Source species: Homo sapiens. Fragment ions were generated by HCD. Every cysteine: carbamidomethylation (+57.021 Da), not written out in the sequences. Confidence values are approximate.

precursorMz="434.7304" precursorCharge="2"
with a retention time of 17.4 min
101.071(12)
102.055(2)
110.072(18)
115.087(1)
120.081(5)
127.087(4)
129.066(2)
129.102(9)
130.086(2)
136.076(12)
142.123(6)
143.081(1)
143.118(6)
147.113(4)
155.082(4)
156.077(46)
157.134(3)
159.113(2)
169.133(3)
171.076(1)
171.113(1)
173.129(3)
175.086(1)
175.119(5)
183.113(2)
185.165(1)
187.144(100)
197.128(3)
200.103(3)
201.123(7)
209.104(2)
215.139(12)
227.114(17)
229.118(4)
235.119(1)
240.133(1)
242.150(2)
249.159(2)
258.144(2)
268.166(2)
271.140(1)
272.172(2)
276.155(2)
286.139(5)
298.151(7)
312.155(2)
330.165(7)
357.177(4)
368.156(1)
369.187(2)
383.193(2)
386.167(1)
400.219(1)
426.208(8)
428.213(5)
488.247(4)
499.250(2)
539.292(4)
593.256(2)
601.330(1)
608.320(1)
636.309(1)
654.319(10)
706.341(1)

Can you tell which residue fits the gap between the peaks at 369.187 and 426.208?
Peak-to-peak difference 57.021; matches glycine (G), residue mass 57.021.

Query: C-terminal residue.
That is histidine (H).

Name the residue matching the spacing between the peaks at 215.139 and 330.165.
With a residue mass of 115.027, aspartate (D) matches the gap of 115.026.

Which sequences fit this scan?
TIDLGAAAH
ID confidence: 99%

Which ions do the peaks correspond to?
y1 = 156.08, y2 = 227.11, y3 = 298.15, y4 = 369.19, y5 = 426.21, y6 = 539.29, y7 = 654.32, b2 = 215.14, b3 = 330.17, y2-H2O = 209.10, y7-H2O = 636.31, b2-H2O = 197.13, b3-H2O = 312.16, a2 = 187.14, internal-GA-CO = 101.07, internal-AA-CO = 115.09, internal-GA = 129.07, internal-AA = 143.08, internal-LG-CO = 143.12, internal-LG = 171.11, internal-GAA = 200.10, internal-ID-CO = 201.12, internal-ID = 229.12, internal-LGA = 242.15, internal-GAAA = 271.14, internal-DLG = 286.14, internal-DLGA = 357.18, Imm-H = 110.07

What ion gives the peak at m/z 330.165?
Ion: b3. m/z: 330.165. Corresponds to the first 3 residues (TID), charge 1+.

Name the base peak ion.
The peak at m/z 187.144 is a2: the first 2 residues (TI), charge 1+, minus CO.

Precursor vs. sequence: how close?
The m/z should be 434.7298 in theory, so the error is +1.4 ppm.

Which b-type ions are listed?
b2 and b3.